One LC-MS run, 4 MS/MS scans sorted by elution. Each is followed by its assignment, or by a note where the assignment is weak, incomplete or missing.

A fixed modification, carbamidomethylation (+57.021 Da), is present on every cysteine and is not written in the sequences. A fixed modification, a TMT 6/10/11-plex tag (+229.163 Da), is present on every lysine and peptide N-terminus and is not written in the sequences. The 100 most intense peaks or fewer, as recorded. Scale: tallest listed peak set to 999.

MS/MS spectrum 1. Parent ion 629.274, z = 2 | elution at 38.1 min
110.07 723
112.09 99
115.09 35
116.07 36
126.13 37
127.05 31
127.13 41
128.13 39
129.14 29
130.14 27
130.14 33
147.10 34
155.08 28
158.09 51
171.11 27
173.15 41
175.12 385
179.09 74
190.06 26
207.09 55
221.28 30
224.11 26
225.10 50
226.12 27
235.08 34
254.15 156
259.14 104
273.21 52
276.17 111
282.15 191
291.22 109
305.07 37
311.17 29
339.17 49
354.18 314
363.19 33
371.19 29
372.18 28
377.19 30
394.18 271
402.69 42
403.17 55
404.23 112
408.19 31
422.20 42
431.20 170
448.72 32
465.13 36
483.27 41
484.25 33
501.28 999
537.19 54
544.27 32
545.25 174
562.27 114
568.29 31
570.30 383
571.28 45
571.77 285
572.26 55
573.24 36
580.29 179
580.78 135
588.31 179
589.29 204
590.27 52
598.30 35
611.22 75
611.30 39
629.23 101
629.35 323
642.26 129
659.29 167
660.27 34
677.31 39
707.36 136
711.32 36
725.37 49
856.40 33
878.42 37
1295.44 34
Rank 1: no reliable match

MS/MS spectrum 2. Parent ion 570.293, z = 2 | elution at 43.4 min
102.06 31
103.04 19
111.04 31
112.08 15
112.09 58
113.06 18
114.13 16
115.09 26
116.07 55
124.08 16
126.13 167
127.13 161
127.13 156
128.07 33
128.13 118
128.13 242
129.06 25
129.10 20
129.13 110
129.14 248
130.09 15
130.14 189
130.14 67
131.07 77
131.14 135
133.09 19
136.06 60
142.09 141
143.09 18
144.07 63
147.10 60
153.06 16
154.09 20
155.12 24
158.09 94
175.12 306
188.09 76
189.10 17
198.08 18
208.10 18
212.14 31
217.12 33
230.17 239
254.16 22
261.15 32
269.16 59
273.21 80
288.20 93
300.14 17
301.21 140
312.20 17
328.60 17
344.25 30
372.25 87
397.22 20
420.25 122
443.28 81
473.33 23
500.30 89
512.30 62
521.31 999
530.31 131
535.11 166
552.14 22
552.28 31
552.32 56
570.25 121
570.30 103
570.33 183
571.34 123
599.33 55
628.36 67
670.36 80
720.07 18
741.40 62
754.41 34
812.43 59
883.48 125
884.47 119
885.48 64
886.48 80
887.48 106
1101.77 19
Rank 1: AAAGAGGS(ph)LR (good, 90%)
Theoretical neutral mass: 1138.5699 Da
Peak identities: 112.09 imm. R-NH3 | 126.13 tag reporter | 127.13 tag reporter | 127.13 tag reporter | 128.13 tag reporter | 128.13 tag reporter | 129.13 tag reporter | 129.14 tag reporter | 130.14 tag reporter | 130.14 tag reporter | 131.14 tag reporter | 158.09 y1-NH3 | 175.12 y1 | 230.17 whole tag | 273.21 a1 | 288.20 y2 | 301.21 b1 | 344.25 a2 | 372.25 b2 | 443.28 b3 | 500.30 b4 | 521.31 p-H3PO4++ | 570.30 p++ | 599.33 y7-H3PO4 | 628.36 b6 | 670.36 y8-H3PO4 | 741.40 y9-H3PO4 | 754.41 b8-H3PO4

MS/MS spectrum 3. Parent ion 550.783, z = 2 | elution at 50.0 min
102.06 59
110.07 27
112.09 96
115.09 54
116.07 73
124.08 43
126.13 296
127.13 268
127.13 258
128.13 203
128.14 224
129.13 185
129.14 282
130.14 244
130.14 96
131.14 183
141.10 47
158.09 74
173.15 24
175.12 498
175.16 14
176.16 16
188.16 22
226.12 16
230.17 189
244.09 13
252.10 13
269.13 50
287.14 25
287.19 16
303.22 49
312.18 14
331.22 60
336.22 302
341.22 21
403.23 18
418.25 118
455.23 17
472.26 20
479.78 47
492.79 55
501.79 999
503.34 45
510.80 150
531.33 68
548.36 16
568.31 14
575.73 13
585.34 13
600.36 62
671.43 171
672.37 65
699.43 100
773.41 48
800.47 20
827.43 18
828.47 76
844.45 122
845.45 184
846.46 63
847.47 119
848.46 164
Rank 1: TSIS(ph)VER (fair, 80%)
Peak identities: 102.06 imm. E | 112.09 imm. R-NH3 | 126.13 tag reporter | 127.13 tag reporter | 127.13 tag reporter | 128.13 tag reporter | 128.14 tag reporter | 129.13 tag reporter | 129.14 tag reporter | 130.14 tag reporter | 130.14 tag reporter | 131.14 tag reporter | 158.09 y1-NH3 | 175.12 y1 | 230.17 whole tag | 287.14 y2-NH3 | 303.22 a1 | 331.22 b1 | 403.23 y3 | 418.25 b2 | 472.26 y4-H3PO4 | 501.79 p-H3PO4++ | 503.34 a3 | 531.33 b3 | 585.34 y5-H3PO4 | 600.36 b4-H3PO4 | 672.37 y6-H3PO4 | 699.43 b5-H3PO4 | 828.47 b6-H3PO4

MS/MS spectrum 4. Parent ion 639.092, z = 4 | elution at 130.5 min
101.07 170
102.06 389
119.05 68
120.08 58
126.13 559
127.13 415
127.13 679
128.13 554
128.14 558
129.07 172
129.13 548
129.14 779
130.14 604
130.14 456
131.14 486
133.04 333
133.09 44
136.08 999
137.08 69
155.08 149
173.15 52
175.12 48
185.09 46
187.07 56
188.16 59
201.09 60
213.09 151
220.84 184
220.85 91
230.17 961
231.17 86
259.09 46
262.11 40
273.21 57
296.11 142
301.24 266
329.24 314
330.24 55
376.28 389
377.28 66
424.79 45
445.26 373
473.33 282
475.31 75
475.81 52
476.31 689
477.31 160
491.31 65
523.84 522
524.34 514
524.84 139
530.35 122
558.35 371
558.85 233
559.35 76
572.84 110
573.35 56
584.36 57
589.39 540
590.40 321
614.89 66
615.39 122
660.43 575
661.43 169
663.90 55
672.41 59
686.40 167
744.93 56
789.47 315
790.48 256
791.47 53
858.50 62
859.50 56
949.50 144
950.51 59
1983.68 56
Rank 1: no peptide assigned

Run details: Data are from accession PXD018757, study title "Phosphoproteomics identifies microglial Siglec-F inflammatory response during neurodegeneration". Derived from Mus musculus. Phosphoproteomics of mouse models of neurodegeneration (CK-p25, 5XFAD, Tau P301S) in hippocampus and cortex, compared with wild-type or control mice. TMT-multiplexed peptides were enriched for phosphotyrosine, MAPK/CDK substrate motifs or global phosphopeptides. Recorded for this sample: method: TMT labelled, phosphopeptide enrichment, LC-MS/MS. Proteins were cut into peptides with trypsin. Tandem mass spectra were obtained by HCD.